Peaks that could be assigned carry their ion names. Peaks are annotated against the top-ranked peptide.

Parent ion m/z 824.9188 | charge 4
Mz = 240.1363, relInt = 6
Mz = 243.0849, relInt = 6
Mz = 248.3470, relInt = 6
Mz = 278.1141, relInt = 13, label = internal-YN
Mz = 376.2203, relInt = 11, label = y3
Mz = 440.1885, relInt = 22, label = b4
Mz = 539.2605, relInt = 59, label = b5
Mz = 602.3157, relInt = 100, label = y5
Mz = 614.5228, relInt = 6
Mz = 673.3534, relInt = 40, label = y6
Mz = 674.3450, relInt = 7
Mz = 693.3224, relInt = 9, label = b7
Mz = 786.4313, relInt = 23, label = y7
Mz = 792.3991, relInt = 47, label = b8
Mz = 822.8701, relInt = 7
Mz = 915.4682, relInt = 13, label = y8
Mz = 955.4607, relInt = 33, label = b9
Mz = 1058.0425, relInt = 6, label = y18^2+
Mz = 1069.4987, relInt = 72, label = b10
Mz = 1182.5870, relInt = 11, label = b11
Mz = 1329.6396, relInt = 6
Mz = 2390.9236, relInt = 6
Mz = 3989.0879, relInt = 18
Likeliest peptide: [Carbamidomethyl]-ASSHVPGVYNILDLEEEKTEIELAPETQK
Estimated confidence: speculative, 30%
Could also be: ASSH[Carbamidomethyl]VPGVYNILDLEEEKTEIELAPETQK - speculative, 10%
The fragments leave the site open.
Precursor neutral mass: 3295.646 Da

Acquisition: The sample material stems from Verticillium dahliae JR2. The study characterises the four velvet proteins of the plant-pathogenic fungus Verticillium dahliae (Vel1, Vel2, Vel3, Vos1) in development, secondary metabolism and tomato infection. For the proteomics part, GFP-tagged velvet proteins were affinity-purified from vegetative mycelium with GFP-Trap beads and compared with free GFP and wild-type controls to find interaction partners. Protease for the digest: trypsin. Mass spectrometer: Q Exactive HF. Charge deconvolution was applied to those fragments whose charge was readable.